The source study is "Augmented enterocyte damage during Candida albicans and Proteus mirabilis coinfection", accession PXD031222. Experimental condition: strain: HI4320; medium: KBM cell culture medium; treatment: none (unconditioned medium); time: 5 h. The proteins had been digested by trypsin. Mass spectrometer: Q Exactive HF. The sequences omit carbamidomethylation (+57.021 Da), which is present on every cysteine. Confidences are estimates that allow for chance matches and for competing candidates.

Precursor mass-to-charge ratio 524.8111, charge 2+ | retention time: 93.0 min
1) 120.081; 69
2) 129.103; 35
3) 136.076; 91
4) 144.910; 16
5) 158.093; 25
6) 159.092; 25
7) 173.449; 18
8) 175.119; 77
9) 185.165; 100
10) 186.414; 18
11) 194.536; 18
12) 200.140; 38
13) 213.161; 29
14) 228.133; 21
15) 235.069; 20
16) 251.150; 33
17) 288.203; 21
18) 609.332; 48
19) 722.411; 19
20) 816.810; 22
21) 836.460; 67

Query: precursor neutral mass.
1047.608 Da, from (m/z − 1.00728) × 2.

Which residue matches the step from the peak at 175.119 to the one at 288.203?
Observed difference: 113.084. Matching residue: leucine or isoleucine (L/I). Residue mass: 113.084.

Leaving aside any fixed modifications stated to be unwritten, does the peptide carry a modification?
No, none.

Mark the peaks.
136.076: Imm-Y
158.093: y1-NH3
175.119: y1
185.165: a2
200.140: internal-NL-CO
213.161: b2
228.133: internal-NL
288.203: y2
609.332: y5
722.411: y6
836.460: y7

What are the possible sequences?
* IVNLASYIR | 99%